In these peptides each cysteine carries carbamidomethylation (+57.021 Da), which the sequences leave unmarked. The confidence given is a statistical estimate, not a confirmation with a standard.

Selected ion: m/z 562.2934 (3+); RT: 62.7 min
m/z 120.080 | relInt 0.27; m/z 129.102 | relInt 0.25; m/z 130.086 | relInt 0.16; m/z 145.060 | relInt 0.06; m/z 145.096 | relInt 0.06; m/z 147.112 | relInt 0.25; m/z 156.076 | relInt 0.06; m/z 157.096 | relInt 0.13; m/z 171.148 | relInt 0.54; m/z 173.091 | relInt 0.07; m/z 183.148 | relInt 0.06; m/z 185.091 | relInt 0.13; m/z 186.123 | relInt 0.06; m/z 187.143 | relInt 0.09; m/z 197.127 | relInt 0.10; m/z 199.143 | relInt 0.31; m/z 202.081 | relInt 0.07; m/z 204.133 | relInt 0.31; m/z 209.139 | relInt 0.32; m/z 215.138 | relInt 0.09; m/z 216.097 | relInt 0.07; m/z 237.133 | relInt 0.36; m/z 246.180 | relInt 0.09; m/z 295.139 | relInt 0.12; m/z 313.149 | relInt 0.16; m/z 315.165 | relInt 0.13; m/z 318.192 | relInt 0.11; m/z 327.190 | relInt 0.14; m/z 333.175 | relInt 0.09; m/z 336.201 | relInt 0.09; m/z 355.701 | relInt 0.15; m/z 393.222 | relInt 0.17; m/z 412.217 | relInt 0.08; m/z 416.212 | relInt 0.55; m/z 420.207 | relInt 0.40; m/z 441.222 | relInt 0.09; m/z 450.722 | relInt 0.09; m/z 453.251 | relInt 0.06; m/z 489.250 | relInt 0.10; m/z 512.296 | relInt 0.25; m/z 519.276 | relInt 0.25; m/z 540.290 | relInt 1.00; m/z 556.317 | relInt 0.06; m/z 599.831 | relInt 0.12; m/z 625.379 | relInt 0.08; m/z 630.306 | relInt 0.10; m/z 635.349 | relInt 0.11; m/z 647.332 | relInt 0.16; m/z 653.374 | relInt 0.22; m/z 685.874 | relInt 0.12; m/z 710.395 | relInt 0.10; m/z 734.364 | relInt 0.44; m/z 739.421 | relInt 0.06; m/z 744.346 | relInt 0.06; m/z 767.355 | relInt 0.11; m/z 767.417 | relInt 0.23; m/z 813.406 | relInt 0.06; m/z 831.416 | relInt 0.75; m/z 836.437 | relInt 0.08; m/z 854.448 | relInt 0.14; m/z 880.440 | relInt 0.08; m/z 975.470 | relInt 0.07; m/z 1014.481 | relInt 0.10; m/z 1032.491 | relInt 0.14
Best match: HVVGFLGGSPSQVSEGK
Estimated confidence: 99%
Modifications: none | Chemical formula: C74H117N21O24 | Calculated monoisotopic mass: 1683.8580 Da | Precursor mass error: +0.2 ppm | Bonds covered: 15 of 16 | Source protein: Scinderin like b (scinlb, A0A671XT38) | Residues: 620-636 | Measured neutral mass: 1683.858 Da | Order not shown by the fragments: H1-V2
Marked peaks:
y1	147.11
y2	204.13
y3	333.18
y4	420.21
y5	519.28
y6	647.33
y7	734.36
y8	831.42
y8 2+	416.21
y10	975.47
y11	1032.49
b2	237.13
b3	336.20
b4	393.22
b5	540.29
b6	653.37
b6 2+	327.19
b7	710.40
b7 2+	355.70
b8	767.42
b9	854.45
y1-H2O	129.10
y1-NH3	130.09
y2-H2O	186.12
y3-H2O	315.17
y6-NH3	630.31
y8-H2O	813.41
y9-H2O 2+	450.72
y11-H2O	1014.48
b3-H2O	318.19
b9-H2O	836.44
a2	209.14
a5	512.30
a6	625.38
a8	739.42
internal-GS	145.06
internal-VG	157.10
internal-VV-CO	171.15
internal-SP	185.09
internal-VV	199.14
internal-GGS	202.08
internal-SQ	216.10
internal-PSQ-H2O	295.14
internal-PSQ	313.15
internal-PSQV	412.22
immonium F	120.08

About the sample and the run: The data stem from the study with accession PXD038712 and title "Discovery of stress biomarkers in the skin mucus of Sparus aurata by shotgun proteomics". Derived from Sparus aurata. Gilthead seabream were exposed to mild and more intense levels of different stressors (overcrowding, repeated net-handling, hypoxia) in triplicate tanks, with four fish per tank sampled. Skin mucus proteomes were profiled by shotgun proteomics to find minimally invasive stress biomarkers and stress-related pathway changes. Conditions of this sample: material: skin mucus; treatment: hypoxia. The proteins were cleaved with trypsin. Spectra were acquired on Q Exactive.